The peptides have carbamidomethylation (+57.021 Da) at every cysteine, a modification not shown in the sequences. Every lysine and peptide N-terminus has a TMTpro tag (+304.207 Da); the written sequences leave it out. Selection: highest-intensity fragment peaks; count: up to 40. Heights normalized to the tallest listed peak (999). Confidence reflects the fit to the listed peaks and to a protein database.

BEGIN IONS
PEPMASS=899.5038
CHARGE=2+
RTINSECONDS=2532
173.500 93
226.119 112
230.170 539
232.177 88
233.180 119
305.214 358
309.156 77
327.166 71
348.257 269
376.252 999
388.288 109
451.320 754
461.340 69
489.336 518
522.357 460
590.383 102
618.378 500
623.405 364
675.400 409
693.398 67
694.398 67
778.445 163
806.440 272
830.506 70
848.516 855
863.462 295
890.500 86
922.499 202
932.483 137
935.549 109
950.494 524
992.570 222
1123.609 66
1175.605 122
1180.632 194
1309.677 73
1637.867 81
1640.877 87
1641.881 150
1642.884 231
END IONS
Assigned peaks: 376.252 is b(1) | 848.516 is y(5) | 451.320 is y(1) | 950.494 is b(7) | 489.336 is b(2) | 618.378 is b(3) | 522.357 is y(2) | 675.400 is b(4) | 623.405 is y(3) | 305.214 is cleaved tag | 863.462 is b(6) | 806.440 is b(5) | 348.257 is a(1) | 992.570 is y(7) | 922.499 is a(7) | 1180.632 is y(9) | 778.445 is a(5) | 932.483 is b(7)-H2O | 1175.605 is b(9) | 226.119 is int PQ | 935.549 is y(6) | 590.383 is a(3) | 890.500 is prec-H2O(2+) | 309.156 is int PQT-H2O | 1309.677 is y(10) | 327.166 is int PQT | 830.506 is y(5)-H2O | 461.340 is a(2) | 1123.609 is y(8)
Plausible peptides: {"ALEGMGSPQTAK": 0.99}
Mods: only the fixed ones
Chemical formula: C65[13C]14H134N16[15N]4O24S
Theoretical neutral mass: 1796.9952 Da
Backbone bonds with an ion: 10 of 11
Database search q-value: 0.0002
Protein's organism: Rattus norvegicus

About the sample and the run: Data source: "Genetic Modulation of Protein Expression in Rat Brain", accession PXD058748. Biological source: Rattus norvegicus. Sample details: material: whole brain. Enzyme used for proteolysis: trypsin. For these measurements the instrument was Orbitrap Fusion and fragmentation was done by HCD.